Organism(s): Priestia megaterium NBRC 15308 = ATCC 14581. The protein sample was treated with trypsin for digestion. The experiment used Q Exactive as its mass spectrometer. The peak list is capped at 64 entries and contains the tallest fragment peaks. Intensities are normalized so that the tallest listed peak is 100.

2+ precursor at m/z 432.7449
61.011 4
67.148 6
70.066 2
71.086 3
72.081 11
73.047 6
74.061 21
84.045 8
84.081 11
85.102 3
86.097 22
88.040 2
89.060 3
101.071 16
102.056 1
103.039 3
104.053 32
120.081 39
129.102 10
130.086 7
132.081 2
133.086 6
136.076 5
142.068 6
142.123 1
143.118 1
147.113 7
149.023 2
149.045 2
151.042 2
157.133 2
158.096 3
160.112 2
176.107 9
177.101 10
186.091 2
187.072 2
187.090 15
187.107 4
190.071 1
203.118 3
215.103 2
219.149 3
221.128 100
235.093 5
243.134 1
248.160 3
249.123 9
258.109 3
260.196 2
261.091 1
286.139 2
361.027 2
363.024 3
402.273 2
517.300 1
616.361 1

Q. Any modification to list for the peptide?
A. No reportable modification.

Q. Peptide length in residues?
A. Peptide length = 8 residues.

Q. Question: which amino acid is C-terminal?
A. Lysine [K].

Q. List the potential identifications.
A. TFVDAALK - 0.98

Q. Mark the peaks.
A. 221.128 a2, 120.081 immonium F, 86.097 immonium L/I, 74.061 a1, 72.081 immonium V, 84.081 immonium K-17, 129.102 y1-18, 249.123 b2, 147.113 y1, 130.086 y1-17, 187.107 int. VD-28, 258.109 int. DAA, 286.139 int. VDA, 260.196 y2, 187.072 int. DA, 402.273 y4, 88.040 immonium D, 215.103 int. VD, 616.361 y6, 517.300 y5

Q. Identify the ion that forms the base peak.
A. m/z 221.128 is identified as a2, representing the first 2 residues (TF), charge 1+, minus CO.

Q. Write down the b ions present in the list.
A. b2.